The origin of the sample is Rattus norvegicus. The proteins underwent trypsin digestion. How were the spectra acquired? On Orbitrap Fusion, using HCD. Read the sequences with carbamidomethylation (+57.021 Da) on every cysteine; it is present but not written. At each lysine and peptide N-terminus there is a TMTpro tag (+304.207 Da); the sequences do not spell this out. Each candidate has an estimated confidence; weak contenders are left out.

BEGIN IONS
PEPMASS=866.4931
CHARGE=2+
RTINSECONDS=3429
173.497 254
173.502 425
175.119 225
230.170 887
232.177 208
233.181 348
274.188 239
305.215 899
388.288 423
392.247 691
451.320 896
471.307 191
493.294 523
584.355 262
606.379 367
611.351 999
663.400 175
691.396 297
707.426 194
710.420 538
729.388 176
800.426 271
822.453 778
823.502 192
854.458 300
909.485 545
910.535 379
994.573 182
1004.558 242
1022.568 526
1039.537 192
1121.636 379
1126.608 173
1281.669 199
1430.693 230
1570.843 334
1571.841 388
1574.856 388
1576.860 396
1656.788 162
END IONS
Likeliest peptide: STLTDSLVCK
Assignment confidence: secure
PTMs: only the fixed ones; Intensity explained: 56%; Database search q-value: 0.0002; Observed mass: 1730.972 Da; Stretches of unproven order: none
Ion assignments:
whole tag: 305.215
b1: 392.247
y1: 451.320
b2: 493.294
b3: 606.379
y2: 611.351
b4: 707.426
y3: 710.420
b5: 822.453
y4: 823.502
b6: 909.485
y5: 910.535
a7: 994.573
b7-H2O: 1004.558
b7: 1022.568
b8: 1121.636
y7: 1126.608
b9: 1281.669